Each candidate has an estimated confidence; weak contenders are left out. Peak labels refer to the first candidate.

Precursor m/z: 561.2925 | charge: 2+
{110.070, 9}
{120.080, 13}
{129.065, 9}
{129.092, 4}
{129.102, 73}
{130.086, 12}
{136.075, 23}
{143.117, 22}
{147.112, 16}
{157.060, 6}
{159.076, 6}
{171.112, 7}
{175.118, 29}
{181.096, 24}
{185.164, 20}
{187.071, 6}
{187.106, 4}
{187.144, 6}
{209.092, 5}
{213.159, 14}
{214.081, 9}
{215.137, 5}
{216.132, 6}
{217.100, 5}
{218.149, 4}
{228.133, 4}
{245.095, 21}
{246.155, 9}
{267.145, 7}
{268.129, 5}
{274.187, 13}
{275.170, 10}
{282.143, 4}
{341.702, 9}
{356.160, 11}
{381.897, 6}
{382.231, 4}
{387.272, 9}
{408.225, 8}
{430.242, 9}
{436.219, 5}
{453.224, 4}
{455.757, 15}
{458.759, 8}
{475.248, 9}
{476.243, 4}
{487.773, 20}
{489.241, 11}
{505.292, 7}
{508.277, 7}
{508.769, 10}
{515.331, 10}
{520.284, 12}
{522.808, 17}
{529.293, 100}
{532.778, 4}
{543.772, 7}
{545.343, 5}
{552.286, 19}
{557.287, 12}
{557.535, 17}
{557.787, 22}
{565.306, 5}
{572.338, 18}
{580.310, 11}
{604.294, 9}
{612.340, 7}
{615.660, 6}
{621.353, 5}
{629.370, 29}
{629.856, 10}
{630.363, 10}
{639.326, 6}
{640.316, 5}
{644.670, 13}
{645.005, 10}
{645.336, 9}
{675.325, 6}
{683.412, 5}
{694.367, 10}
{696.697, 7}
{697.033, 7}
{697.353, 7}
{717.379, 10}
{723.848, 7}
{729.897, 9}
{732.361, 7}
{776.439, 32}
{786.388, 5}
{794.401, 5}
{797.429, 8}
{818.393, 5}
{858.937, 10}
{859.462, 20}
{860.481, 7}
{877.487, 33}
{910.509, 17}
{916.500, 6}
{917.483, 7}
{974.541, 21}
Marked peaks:
529.293 → prec-64^2+
877.487 → y7
776.439 → y6
629.370 → y5
175.118 → y1
181.096 → b2-64
974.541 → y8
245.095 → b2
487.773 → y8^2+
552.286 → prec-18^2+
120.080 → F immonium
274.187 → y2
515.331 → y4
430.242 → y7-18^2+
387.272 → y3
612.340 → y5-17
217.100 → a2
282.143 → b3-64
Candidate: M[+15.9949]PTFNQLVR [99%]
Monoisotopic mass: 1120.5699 Da; Cleavages seen: 8 of 8; Observed mass: 1120.570 Da

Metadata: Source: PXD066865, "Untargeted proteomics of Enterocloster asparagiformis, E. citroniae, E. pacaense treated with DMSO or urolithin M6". Recorded for this sample: material: cell lysate; treatment: vehicle (DMSO); time: 4 h. The peptides result from digestion with trypsin. Spectrometer: Orbitrap Fusion.